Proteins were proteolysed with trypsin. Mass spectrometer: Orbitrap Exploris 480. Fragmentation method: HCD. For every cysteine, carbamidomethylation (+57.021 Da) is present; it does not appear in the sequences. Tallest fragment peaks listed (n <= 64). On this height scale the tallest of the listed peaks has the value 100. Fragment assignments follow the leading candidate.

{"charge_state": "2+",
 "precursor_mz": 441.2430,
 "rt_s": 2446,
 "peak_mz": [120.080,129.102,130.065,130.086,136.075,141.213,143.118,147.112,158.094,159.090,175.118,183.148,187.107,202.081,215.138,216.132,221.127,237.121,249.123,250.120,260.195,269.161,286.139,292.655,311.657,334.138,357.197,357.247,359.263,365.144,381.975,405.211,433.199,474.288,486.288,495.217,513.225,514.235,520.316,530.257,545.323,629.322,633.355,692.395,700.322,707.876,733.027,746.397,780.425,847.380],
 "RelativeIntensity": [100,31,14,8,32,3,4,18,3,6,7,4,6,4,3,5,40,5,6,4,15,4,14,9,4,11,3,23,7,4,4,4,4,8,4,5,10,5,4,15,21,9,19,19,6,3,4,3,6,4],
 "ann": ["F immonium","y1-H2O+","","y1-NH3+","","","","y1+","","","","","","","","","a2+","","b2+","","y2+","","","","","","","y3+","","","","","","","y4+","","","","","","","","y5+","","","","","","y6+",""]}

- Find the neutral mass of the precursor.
  First m/z − 1.00728, then × 2: 880.471 Da.

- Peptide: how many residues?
  The peptide has 7 residues.

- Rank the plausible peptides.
  TFFEPLK
Confidence: 0.99
Also possible: none